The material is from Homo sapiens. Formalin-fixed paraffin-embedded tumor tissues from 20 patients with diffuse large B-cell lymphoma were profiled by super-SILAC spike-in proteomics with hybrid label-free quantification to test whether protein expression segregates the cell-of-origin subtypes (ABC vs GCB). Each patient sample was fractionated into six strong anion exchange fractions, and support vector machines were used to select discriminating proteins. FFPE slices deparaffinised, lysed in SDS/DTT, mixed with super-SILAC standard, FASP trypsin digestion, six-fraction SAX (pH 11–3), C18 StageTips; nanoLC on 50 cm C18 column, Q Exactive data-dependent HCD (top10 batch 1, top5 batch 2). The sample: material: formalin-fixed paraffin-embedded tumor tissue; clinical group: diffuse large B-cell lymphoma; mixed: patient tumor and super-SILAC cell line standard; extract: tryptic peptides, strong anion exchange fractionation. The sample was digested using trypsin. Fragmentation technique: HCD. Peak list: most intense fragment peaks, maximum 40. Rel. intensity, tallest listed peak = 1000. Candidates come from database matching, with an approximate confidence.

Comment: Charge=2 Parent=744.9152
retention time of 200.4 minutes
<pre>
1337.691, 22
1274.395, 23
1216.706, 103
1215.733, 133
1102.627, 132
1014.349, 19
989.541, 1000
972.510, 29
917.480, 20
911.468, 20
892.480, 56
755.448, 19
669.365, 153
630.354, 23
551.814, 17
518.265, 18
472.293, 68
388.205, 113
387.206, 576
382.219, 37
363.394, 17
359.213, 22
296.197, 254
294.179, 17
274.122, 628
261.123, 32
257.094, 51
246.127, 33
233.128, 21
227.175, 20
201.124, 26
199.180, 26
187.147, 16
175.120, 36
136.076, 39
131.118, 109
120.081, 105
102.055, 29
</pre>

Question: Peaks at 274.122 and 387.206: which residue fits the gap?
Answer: The step is 113.084; leucine or isoleucine (L/I) has residue mass 113.084 and matches it.

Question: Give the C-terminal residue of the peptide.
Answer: Arginine (R).

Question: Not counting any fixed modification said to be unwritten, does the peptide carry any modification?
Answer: Reportable modification: yes; carbamidomethylation on C2.

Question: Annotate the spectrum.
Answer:
- E immonium, 102.055
- Y immonium, 136.076
- y1, 175.120
- int LL-28, 199.180
- int LL, 227.175
- int PY-28, 233.128
- a2, 246.127
- int PY, 261.123
- b2, 274.122
- a3, 359.213
- b3, 387.206
- y9^2, 551.814
- y5, 630.354
- y7, 892.480
- y8-17, 972.510
- y8, 989.541
- y9, 1102.627
- y10, 1215.733

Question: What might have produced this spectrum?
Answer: LC[Carbamidomethyl]LLPYVLENVR (prob. 0.99)

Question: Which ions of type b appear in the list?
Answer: b2 and b3.

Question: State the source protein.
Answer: Kelch-like protein 6 (KLHL6, Q8WZ60), residues 251 to 262.

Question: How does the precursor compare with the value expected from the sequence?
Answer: By calculation the m/z is 744.9158, which means an error of -0.8 ppm.